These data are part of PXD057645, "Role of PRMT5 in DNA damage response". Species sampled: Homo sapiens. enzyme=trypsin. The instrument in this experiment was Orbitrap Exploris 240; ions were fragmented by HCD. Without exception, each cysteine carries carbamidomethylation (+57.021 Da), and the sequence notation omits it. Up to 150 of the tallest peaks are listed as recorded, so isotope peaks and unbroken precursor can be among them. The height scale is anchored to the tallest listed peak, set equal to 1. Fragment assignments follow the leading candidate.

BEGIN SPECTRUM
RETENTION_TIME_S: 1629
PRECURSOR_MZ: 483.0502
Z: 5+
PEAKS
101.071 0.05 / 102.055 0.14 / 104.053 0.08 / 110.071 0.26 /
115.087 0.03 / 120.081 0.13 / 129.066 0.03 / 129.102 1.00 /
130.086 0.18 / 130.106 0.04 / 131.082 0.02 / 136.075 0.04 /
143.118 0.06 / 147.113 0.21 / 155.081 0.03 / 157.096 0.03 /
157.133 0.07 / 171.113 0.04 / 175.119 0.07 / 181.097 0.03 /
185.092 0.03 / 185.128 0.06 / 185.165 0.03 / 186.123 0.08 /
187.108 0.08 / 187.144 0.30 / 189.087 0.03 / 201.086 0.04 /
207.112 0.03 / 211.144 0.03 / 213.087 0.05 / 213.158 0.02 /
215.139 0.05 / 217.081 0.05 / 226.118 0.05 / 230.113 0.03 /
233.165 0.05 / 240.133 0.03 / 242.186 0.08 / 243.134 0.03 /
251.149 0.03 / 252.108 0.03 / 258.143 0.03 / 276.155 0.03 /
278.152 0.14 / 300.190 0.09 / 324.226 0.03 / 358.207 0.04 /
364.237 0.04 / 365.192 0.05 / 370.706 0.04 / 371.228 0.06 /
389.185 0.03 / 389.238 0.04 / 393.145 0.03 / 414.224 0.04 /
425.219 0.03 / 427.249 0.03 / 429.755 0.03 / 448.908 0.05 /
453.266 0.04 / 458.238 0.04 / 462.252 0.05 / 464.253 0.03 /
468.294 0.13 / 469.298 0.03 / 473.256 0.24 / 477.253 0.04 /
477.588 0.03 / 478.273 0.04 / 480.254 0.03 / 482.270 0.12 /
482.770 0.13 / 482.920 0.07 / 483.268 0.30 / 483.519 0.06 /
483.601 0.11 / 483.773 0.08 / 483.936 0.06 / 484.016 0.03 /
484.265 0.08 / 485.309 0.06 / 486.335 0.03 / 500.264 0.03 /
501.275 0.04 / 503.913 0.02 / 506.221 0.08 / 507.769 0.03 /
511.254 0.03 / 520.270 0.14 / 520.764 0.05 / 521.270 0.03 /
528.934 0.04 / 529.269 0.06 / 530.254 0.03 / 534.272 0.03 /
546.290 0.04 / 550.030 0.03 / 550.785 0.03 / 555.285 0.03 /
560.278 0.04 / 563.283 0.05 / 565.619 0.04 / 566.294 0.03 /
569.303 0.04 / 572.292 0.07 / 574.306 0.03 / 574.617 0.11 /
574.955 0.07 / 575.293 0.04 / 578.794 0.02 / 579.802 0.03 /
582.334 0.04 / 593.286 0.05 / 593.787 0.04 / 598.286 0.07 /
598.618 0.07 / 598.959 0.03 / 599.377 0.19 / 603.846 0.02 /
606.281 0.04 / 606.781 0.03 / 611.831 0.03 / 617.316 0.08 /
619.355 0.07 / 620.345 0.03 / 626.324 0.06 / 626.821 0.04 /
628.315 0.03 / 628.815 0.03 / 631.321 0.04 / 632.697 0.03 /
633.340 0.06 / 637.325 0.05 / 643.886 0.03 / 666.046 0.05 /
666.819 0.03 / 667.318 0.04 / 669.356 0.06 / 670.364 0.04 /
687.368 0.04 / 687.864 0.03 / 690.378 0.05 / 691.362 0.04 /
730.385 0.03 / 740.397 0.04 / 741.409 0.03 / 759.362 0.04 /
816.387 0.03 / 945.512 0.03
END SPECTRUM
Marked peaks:
ion	m/z
imm. E	102.055
imm. M	104.053
imm. H	110.071
y1-H2O+	129.102
y1-NH3+	130.086
y1-H2O+ iso1	130.106
y1+	147.113
a2+	187.144
b2+	215.139
y2+	278.152
b6++	358.207
y3-H2O+	389.185
y7++	414.224
b11+++	425.219
b12+++	458.238
y13+++	480.254
int KRTD	501.275
y9-H2O++	511.254
y4+	520.270
y4+ iso1	521.270
b14+++	528.934
b14+++ iso1	529.269
b15+++	574.617
b15+++ iso1	574.955
b15+++ iso2	575.293
b10++	579.802
y5+	619.355
b11-H2O++	628.315
b11-NH3++	628.815
b17+++	631.321
b11++	637.325
y6+	690.378
y12++	691.362
Call: TIKRTDEEGKDVPDHAVLEMK
How sure: 99%
Modified residues: none; Formula: C102H171N29O36S; Explained intensity: 37%; Source protein: Heterogeneous nuclear ribonucleoprotein U-like protein 1 (HNRNPUL1, Q9BUJ2); Location: 542-562; Measured neutral mass: 2410.215 Da; Residues the ladder does not order: T1-I2, K3-D6, P13-D14, L18-E19